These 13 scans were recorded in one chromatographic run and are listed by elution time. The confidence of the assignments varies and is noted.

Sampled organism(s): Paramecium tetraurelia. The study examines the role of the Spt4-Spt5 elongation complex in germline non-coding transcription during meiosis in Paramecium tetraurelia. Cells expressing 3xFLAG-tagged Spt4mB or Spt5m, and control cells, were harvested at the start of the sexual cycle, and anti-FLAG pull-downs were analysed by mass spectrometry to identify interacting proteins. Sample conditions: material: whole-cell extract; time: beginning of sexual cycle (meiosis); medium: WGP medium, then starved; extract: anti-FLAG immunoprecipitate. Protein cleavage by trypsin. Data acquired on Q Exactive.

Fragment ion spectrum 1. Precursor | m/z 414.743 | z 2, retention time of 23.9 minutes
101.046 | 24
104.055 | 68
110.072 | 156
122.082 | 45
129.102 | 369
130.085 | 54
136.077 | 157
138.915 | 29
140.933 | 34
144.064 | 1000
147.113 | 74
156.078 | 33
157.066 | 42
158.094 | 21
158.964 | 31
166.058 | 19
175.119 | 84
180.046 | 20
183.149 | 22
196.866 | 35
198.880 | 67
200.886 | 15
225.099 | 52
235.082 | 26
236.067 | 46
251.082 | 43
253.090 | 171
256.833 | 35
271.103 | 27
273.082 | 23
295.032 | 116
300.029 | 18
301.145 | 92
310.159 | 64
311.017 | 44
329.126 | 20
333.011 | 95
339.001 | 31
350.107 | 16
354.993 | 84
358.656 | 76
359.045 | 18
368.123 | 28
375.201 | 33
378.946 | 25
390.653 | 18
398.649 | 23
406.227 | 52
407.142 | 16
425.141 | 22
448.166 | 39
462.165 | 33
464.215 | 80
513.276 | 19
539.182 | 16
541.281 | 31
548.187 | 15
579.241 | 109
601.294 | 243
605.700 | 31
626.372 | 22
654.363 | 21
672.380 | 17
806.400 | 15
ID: unknown
Measured neutral mass: 827.471 Da

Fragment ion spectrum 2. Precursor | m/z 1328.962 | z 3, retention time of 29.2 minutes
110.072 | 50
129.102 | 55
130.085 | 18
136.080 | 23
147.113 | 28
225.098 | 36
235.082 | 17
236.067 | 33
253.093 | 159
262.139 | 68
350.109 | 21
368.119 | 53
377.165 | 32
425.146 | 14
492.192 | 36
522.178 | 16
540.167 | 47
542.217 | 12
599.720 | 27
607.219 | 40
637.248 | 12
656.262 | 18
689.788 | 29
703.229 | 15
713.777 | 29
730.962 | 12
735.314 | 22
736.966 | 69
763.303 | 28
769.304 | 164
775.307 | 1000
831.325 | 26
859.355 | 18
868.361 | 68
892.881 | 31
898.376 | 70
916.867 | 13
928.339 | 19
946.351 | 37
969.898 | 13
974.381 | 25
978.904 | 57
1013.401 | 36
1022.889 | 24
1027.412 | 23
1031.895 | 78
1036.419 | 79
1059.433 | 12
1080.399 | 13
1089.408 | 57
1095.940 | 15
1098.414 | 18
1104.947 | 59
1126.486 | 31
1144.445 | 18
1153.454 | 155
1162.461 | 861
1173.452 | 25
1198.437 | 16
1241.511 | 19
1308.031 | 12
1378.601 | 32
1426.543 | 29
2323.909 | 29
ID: unidentified
Measured neutral mass: 3983.864 Da

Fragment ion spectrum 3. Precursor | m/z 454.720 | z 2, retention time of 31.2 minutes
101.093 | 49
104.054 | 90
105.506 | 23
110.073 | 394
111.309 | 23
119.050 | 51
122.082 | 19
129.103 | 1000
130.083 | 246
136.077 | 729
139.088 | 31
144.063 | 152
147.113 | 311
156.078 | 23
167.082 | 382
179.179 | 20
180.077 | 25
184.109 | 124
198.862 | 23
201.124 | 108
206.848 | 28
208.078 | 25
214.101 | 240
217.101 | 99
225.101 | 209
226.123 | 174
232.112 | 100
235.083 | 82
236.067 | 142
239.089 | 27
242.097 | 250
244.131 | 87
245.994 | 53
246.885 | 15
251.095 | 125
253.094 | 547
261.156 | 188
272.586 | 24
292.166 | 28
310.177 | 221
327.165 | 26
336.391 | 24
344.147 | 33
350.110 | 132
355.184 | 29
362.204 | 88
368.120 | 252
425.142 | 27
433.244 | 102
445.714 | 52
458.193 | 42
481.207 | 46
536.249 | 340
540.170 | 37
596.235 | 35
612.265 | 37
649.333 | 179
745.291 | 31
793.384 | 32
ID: QMICATNK
Confidence: confident
Next best: n/a
Modified residues: none; Elemental formula: C36H65N11O12S2; Calculated mass: 907.4256 Da; Measured neutral mass: 907.425 Da
Explained peaks: [(104.054, "imm. M"), (129.103, "y1-H2O"), (147.113, "y1"), (232.112, "a2"), (242.097, "b2-H2O"), (244.131, "y2-NH3"), (261.156, "y2"), (355.184, "b3-H2O"), (362.204, "y3"), (433.244, "y4"), (445.714, "parent-H2O^2"), (458.193, "b4-H2O"), (536.249, "y5"), (649.333, "y6"), (745.291, "b7-NH3")]

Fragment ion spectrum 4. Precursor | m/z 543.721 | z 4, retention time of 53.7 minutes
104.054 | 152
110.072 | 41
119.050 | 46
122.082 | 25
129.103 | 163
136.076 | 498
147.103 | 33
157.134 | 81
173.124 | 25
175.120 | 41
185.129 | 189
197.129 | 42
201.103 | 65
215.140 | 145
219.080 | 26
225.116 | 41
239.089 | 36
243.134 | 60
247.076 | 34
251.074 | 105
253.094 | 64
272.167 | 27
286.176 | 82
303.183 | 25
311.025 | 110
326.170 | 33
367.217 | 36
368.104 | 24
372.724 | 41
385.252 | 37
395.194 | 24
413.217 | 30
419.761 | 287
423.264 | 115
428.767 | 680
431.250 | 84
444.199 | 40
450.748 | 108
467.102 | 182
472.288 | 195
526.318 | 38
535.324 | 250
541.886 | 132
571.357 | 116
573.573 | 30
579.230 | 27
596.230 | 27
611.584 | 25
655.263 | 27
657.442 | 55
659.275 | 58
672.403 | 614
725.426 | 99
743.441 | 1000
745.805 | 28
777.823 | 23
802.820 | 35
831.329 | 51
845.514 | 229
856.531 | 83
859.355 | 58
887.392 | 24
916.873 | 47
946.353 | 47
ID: no peptide assigned
Measured neutral mass: 2170.855 Da

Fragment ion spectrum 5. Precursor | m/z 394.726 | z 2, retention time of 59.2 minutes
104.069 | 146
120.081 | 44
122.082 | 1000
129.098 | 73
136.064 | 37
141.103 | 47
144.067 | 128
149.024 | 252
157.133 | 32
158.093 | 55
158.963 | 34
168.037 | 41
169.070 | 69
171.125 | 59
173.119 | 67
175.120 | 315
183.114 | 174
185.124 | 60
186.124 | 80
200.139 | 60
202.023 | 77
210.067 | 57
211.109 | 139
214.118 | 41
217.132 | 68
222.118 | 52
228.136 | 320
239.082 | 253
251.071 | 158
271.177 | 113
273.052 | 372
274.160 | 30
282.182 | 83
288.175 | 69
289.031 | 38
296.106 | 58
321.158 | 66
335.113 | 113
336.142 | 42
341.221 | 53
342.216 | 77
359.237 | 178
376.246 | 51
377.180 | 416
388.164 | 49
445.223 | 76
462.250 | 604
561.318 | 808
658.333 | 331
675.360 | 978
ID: LNVCALR
Confidence: possible
Next best: INVCALR [possible]
I/L variants: identical fragment masses.
Measured neutral mass: 787.437 Da
Explained peaks, assuming the first: [(158.093, "y1-NH3"), (175.120, "y1"), (186.124, "NV-CO internal"), (200.139, "a2"), (211.109, "b2-NH3"), (214.118, "NV internal"), (228.136, "b2"), (271.177, "y2-NH3"), (342.216, "y3-NH3"), (359.237, "y3"), (388.164, "NVCA internal"), (445.223, "y4-NH3"), (462.250, "y4"), (561.318, "y5"), (658.333, "y6-NH3"), (675.360, "y6")]

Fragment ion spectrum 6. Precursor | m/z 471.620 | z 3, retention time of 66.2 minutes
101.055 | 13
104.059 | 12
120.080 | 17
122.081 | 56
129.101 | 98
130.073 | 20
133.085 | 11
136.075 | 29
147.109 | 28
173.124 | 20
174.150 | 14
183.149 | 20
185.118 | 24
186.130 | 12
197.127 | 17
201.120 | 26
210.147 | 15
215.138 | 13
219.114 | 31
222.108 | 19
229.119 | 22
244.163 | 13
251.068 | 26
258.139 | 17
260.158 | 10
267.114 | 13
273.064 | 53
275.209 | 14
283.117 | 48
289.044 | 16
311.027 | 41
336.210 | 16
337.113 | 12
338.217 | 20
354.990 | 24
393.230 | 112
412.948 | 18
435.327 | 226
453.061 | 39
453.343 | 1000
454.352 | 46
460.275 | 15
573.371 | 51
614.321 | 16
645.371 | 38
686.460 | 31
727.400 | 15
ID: VKEADALLANLKK
Confidence: likely
Next best: n/a
Measured neutral mass: 1411.838 Da
Explained peaks: [(275.209, "y2"), (573.371, "y5"), (614.321, "b6"), (686.460, "y6"), (727.400, "b7")]

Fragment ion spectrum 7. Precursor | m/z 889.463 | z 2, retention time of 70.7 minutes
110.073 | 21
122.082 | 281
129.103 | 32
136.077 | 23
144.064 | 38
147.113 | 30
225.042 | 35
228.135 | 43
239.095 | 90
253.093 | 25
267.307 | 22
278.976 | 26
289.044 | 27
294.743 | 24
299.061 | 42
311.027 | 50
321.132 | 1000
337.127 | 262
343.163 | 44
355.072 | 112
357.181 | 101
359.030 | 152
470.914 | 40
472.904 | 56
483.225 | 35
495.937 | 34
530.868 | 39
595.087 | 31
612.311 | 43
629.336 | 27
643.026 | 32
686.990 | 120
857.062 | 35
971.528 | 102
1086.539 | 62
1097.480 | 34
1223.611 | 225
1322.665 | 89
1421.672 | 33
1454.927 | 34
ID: INEVVHDVNDQLLNR
Confidence: probable
Next best: n/a
Modified residues: none; Elemental formula: C75H124N24O26; Calculated mass: 1776.9119 Da; Measured neutral mass: 1776.911 Da
Explained peaks: [(110.073, "imm. H"), (228.135, "b2"), (357.181, "b3"), (612.311, "y10^2"), (971.528, "y8"), (1223.611, "y10")]

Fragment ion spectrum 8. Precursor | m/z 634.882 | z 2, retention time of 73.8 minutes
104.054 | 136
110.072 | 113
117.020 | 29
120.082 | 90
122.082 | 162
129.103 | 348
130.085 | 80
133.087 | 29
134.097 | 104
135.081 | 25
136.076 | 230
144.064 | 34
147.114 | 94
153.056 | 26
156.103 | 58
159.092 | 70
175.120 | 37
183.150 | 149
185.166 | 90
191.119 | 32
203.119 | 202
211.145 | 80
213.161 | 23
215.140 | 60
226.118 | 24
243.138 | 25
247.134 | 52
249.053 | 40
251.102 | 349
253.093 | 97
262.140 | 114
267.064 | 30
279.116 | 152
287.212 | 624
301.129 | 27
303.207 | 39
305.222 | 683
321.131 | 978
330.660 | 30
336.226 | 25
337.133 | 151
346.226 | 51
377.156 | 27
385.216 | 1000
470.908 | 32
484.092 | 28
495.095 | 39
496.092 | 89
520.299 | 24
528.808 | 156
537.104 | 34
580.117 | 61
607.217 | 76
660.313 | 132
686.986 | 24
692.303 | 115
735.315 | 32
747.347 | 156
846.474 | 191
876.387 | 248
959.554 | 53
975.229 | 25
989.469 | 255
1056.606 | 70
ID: VLPLSNSVIQAK
Confidence: likely
Next best: n/a
Measured neutral mass: 1267.749 Da
Explained peaks: [(129.103, "y1-H2O"), (130.085, "y1-NH3"), (147.114, "y1"), (185.166, "a2"), (213.161, "b2"), (520.299, "y10-NH3^2"), (528.808, "y10^2"), (846.474, "y8"), (959.554, "y9"), (1056.606, "y10")]

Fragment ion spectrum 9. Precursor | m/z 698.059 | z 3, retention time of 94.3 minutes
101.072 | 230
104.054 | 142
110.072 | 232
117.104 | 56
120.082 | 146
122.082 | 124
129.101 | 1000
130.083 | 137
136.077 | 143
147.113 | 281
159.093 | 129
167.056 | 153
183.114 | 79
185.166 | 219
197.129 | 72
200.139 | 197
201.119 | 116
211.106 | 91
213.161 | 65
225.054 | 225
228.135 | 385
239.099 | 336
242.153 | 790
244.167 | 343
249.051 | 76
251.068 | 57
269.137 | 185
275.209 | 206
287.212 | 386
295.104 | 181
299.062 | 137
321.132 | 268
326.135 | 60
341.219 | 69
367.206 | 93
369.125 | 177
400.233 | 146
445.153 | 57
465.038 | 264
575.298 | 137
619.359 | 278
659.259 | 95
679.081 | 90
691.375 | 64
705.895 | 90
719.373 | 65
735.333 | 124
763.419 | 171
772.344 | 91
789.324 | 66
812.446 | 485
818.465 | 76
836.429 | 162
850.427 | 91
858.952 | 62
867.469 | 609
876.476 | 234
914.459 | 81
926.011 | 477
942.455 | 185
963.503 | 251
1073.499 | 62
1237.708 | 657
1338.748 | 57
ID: GAIVQVDATPFKQWYLKK
Confidence: probable
Next best: n/a
Modified residues: none; Elemental formula: C100H154N24O25; Calculated mass: 2091.1517 Da; Measured neutral mass: 2091.155 Da
Explained peaks: [(101.072, "a2"), (120.082, "imm. F"), (129.101, "y1-H2O"), (136.077, "imm. Y"), (147.113, "y1"), (159.093, "imm. W"), (242.153, "b3"), (275.209, "y2"), (341.219, "b4"), (619.359, "y9^2"), (812.446, "y13^2"), (850.427, "PFKQWY internal"), (867.469, "y14-H2O^2"), (876.476, "y14^2"), (926.011, "y15^2"), (1237.708, "y9"), (1338.748, "y10")]

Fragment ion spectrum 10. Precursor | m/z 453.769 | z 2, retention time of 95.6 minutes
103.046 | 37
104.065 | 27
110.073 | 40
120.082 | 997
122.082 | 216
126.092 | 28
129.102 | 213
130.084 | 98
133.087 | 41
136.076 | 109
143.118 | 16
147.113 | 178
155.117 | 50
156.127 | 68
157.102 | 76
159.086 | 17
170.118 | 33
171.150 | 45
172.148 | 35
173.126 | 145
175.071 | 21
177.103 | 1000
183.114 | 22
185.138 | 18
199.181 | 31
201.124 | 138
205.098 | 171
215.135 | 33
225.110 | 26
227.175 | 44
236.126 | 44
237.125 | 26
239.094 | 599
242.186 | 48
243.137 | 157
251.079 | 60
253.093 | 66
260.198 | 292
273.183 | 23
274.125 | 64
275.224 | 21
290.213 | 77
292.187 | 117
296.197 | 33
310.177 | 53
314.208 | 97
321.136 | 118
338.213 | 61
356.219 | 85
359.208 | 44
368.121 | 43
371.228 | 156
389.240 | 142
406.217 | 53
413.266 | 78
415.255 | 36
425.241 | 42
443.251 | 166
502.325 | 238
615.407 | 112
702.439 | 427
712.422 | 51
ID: GFSLIELK
Confidence: confident
Next best: n/a
Modified residues: none; Elemental formula: C43H71N9O12; Calculated mass: 905.5222 Da; Measured neutral mass: 905.523 Da
Explained peaks: [(120.082, "imm. F"), (129.102, "y1-H2O"), (147.113, "y1"), (177.103, "a2"), (183.114, "SL-H2O internal"), (199.181, "LI-CO internal"), (201.124, "SL internal"), (205.098, "b2"), (227.175, "LI internal"), (242.186, "y2-H2O"), (260.198, "y2"), (296.197, "SLI-H2O internal"), (314.208, "SLI internal"), (356.219, "LIE internal"), (371.228, "y3-H2O"), (389.240, "y3"), (443.251, "SLIE internal"), (502.325, "y4"), (615.407, "y5"), (702.439, "y6")]

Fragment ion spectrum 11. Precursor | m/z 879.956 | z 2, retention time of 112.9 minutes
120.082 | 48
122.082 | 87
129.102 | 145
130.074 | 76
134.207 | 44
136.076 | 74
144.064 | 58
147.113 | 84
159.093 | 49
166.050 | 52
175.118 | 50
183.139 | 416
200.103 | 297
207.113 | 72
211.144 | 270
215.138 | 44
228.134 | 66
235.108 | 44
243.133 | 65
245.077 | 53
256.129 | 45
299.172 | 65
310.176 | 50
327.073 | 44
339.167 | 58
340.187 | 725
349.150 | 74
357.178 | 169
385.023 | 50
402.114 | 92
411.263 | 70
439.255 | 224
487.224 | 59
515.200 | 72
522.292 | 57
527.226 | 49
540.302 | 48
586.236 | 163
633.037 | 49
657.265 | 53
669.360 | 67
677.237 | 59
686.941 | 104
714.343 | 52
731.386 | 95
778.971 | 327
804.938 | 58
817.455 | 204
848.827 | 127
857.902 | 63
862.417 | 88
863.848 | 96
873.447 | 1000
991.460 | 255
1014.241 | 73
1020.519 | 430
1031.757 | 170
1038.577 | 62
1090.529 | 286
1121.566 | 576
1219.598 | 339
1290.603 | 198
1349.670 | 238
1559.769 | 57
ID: AQPLEVTFPENWSLK
Confidence: probable
Next best: n/a
Modified residues: none; Elemental formula: C82H123N19O24; Calculated mass: 1757.8988 Da; Measured neutral mass: 1757.897 Da
Explained peaks: [(120.082, "imm. F"), (129.102, "y1-H2O"), (147.113, "y1"), (159.093, "imm. W"), (200.103, "b2"), (340.187, "PLE internal"), (439.255, "PLEV internal"), (527.226, "PENW internal"), (540.302, "PLEVT internal"), (873.447, "y7"), (1020.519, "y8"), (1121.566, "y9"), (1349.670, "y11")]

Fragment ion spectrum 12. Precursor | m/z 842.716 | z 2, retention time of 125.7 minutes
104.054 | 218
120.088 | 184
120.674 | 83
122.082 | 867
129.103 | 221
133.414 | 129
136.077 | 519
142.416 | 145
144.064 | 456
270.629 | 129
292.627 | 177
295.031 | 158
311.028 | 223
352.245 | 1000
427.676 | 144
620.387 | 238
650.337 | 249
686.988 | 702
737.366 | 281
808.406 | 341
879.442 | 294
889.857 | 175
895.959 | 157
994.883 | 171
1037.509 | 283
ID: no reliable match
Measured neutral mass: 1683.417 Da

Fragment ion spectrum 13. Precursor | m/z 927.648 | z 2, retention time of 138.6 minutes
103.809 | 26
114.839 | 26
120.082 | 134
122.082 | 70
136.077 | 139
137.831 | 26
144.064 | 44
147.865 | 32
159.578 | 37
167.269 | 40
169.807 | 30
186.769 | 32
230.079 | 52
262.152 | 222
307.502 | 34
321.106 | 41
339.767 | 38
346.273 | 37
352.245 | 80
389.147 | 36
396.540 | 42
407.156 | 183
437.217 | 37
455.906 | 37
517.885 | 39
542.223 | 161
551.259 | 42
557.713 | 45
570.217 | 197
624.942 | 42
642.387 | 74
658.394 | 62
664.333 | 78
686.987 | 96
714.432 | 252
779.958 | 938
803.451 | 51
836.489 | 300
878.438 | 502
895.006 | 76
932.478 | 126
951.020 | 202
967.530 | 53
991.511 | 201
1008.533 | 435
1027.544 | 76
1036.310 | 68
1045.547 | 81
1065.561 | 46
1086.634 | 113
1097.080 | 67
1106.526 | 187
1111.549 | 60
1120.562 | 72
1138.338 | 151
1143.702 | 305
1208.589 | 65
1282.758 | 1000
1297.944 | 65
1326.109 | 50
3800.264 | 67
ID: not identified
Measured neutral mass: 1853.281 Da